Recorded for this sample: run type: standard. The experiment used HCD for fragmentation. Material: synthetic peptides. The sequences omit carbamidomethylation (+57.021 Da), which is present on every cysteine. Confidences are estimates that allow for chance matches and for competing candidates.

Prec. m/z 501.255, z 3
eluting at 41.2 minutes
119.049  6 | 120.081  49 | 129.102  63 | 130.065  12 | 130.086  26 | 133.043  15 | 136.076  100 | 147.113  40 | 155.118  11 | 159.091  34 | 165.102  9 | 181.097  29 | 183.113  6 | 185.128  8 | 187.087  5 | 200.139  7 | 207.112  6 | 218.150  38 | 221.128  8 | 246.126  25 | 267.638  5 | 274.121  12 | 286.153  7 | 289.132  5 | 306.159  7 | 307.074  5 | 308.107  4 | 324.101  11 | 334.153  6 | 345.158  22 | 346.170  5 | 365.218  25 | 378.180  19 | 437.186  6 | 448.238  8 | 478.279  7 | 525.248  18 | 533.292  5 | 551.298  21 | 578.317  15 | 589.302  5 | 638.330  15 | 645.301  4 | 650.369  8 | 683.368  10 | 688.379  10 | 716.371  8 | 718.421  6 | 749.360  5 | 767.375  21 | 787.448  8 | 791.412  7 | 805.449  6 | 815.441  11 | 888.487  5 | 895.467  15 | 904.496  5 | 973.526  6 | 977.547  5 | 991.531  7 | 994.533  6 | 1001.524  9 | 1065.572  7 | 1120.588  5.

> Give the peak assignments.
147.113 y1 | 218.150 y2 | 378.180 y3 | 525.248 y4 | 638.330 y5 | 767.375 y6 | 895.467 y7 | 448.238 y7^2+ | 994.533 y8 | 1065.572 y9 | 533.292 y9^2+ | 324.101 b2 | 437.186 b3 | 129.102 y1-18 | 130.086 y1-17 | 200.139 y2-18 | 749.360 y6-18 | 185.128 int(LA) | 246.126 int(CL-28) | 274.121 int(CL) | 308.107 int(FC) | 345.158 int(CLA) | 120.081 imm. F | 133.043 imm. C(cam) | 136.076 imm. Y

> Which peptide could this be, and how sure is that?
YCLAVKELFCAK
Confidence: 99%
Next best: none

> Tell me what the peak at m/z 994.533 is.
m/z 994.533: y8, the last 8 residues (VKELFCAK), charge 1+.